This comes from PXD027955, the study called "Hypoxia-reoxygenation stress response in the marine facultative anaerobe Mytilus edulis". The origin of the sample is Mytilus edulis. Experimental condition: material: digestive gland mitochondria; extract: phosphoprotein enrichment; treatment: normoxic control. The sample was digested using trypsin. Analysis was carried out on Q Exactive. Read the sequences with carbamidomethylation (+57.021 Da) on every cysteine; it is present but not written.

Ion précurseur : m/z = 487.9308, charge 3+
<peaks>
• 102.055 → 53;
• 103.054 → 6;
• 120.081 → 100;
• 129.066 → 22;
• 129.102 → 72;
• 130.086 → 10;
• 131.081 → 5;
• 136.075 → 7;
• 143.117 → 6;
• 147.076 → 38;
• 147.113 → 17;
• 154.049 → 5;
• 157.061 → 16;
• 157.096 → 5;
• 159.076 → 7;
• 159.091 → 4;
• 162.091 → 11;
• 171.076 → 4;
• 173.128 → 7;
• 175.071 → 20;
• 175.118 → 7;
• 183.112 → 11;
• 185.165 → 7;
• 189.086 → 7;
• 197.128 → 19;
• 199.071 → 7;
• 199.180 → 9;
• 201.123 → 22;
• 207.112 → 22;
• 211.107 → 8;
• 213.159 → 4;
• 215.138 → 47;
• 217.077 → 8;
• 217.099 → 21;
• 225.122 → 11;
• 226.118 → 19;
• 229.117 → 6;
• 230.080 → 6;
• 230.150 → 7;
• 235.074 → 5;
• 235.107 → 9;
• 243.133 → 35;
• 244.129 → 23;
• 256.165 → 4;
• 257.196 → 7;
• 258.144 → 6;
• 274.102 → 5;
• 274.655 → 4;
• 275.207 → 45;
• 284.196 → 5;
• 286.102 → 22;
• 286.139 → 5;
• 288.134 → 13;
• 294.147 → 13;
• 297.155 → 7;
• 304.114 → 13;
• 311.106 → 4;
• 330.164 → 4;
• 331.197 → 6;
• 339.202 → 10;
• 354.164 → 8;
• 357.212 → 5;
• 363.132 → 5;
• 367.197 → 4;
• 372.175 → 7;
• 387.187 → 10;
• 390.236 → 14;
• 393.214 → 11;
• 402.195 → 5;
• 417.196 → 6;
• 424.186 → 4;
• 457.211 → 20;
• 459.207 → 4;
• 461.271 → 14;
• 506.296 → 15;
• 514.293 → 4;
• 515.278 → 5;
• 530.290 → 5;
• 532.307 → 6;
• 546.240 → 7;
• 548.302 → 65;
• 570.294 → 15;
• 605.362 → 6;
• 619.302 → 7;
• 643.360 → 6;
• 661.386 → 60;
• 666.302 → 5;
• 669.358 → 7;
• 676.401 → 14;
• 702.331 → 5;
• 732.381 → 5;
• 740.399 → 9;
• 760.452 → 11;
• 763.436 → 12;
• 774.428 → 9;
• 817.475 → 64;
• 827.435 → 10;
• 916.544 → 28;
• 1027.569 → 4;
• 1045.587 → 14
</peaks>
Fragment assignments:
102.055 → Imm-E
129.102 → y1-H2O
130.086 → y1-NH3
147.076 → a2
147.113 → y1
157.061 → b2-H2O
175.071 → b2
256.165 → internal-VGV
257.196 → y2-H2O
274.102 → internal-SAD
274.655 → y5^2
275.207 → y2
286.102 → b3-H2O
286.139 → internal-EVG
304.114 → b3
330.164 → internal-SEI
331.197 → y6^2
354.164 → internal-EIE-H2O
357.212 → internal-GVIS
372.175 → internal-EIE
387.187 → internal-ISAD
390.236 → y3
402.195 → internal-SADK
417.196 → b4
459.207 → internal-SEIE
461.271 → y4
514.293 → y10-H2O^2
530.290 → y5-H2O
546.240 → b5
548.302 → y5
661.386 → y6
702.331 → b7
760.452 → y7
817.475 → y8
916.544 → y9
1027.569 → y10-H2O
1045.587 → y10
Call: SSEIEVGVISADKK
Assignment confidence: firm, 99%
Mods: none
Formula: C62H108N16O24
Explained intensity: 48%
Cleavages seen: 12 of 13
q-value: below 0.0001
Protein match: Proteasome subunit alpha type (MEDL_52986, A0A8S3UDH9)
Protein positions: 212-225
Taxon: Mytilus edulis
Neutral mass: 1460.771 Da
Order not fixed by the main ion series: none